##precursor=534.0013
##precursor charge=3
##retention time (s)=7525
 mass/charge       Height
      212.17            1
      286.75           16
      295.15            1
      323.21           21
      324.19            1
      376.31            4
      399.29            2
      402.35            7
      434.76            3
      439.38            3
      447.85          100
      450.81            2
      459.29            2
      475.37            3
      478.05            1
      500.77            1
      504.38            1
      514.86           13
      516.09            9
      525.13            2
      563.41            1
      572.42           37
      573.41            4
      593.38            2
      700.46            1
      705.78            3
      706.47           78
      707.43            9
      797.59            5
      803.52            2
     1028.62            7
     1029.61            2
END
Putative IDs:
1) [+229.1629]-SYLLPPQPVK[+229.1629] 0.99
Modified residues: a TMT 6/10/11-plex tag on the N-terminus and a TMT 6/10/11-plex tag on K10 | Calculated monoisotopic mass: 1598.9802 Da | Error: +1.2 ppm | Matched intensity: 85% | Bond coverage: 7 of 9 | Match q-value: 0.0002 | Source protein: Calcipressin-3 (RCAN3, Q9UKA8) | Residues: 134-143 | Organism: Homo sapiens | Observed mass: 1598.982 Da | Stretches of unproven order: S1-L3
Peak annotations: y6 2+ 447.85, b4 706.47, y3 572.42, y3 2+ 286.75, b7 2+ 514.86, b4 isotope 707.43, b5 2+ 402.35, b7 1028.62, y5 797.59, y1 376.31, y3 isotope 573.41, y2 475.37, y5 2+ 399.29, b6 2+ 450.81, b3 593.38, b5 803.52, b7 isotope 1029.61, y4 700.46

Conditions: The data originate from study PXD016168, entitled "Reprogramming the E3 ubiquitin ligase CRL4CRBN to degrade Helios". The specimen is from Homo sapiens. The protein sample was treated with trypsin for digestion. The measurements used Orbitrap Fusion Lumos as the mass spectrometer and CID for fragmentation. Fragments were measured at unit resolution, so match them within 0.5 m/z.